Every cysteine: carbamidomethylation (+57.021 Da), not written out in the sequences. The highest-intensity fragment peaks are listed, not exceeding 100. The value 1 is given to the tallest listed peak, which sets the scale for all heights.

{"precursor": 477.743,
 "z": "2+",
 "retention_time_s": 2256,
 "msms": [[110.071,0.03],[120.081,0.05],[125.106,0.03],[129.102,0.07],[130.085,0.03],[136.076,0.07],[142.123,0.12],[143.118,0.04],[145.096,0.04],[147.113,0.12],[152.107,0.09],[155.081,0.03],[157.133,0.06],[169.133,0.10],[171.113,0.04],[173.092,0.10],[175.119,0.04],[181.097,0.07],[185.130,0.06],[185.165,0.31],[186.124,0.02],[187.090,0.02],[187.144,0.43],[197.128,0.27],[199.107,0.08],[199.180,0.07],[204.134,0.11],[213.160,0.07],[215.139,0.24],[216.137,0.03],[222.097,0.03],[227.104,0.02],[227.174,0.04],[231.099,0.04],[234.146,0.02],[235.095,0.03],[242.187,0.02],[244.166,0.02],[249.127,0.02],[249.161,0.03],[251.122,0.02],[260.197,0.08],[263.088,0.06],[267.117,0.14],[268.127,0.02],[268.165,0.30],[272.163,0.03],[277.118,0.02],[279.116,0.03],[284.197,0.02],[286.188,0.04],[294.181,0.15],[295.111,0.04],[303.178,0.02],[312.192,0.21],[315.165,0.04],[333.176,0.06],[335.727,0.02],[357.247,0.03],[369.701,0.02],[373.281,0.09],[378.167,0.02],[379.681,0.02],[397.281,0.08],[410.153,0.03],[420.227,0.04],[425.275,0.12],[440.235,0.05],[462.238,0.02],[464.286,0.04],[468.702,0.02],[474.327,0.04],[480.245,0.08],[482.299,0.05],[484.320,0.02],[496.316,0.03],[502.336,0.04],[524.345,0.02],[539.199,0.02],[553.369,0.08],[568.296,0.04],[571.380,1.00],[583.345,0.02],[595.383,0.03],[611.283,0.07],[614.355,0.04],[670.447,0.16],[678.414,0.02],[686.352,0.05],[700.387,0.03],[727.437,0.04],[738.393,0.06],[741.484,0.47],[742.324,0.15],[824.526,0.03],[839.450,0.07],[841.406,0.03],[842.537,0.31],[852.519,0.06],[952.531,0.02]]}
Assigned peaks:
a(2): 185.165
y(6): 742.324
y(1): 147.113
y(2): 204.134
y(4): 480.245
y(5): 611.283
b(2): 213.160
y(1)-H2O: 129.102
y(3): 333.176
imm F: 120.081
y(3)-H2O: 315.165
y(1)-NH3: 130.085
y(2)-H2O: 186.124
y(4)-H2O: 462.238
Interpretation: LVMMFEGK, probability 0.90
Modifications: none
Chemical formula: C43H71N9O11S2
Calculated mass: 953.4714 Da
Matched intensity: 15%
Bonds covered: 6 of 7
Protein: Allograft inflammatory factor 1 (AIF1L, A0A3Q1LZC1)
Location: 224-231
Order not fixed by the main ion series: L1-V2
Another precursor seems to contribute: LTAVPTLLK/2 at m/z 478.31, with b(2) 215.139, y(2) 260.197, y(3) 373.281, y(4) 474.327, b(5) 482.299, y(5) 571.380, b(6) 583.345, y(6) 670.447, y(7) 741.484, y(8) 842.537

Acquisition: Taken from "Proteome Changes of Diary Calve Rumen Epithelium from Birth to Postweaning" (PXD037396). The sample derives from Bos taurus. The protease here was trypsin. The instrument was Q Exactive HF, and the fragmentation method was HCD.